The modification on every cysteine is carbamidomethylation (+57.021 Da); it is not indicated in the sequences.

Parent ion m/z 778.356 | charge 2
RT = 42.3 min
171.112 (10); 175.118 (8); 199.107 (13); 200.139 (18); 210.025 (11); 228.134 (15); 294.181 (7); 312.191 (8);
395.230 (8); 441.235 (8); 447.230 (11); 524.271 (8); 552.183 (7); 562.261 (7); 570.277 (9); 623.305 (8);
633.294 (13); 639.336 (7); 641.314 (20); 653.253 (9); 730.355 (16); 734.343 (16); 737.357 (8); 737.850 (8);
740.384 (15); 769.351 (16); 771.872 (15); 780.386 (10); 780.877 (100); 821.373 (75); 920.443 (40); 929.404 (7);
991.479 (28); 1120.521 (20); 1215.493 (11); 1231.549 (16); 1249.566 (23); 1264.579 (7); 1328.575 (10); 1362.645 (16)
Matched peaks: [(175.12, "y1 +R"), (653.25, "y5"), (929.40, "y7 +YI"), (1215.49, "y10 +GND"), (1328.58, "y11 +L"), (228.13, "b2 +QV"), (1264.58, "y11-CH4SO"), (200.14, "a2"), (769.35, "parent-H2O^2+")]
Best candidate: QVLGNDYIM[Oxidation]DSER
Est. probability: 90%
PTMs: oxidation on M9; Explained intensity: 15%; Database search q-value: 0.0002; Protein match: Phycobilisome 32.1 kDa linker polypeptide, phycocyanin-associated, rod 1 (cpcC1, P73203); Taxon: Synechocystis sp.; Observed mass: 1554.697 Da; Residues whose order the peaks leave open: Q1-V2, G4-D6, Y7-I8, M9-E12

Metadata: The specimen is from Synechocystis sp. PCC 6803 substr. GT-S. The sample: treatment: BS3 chemical cross-linking. The protein sample was treated with trypsin for digestion. Data acquired on Q Exactive HF.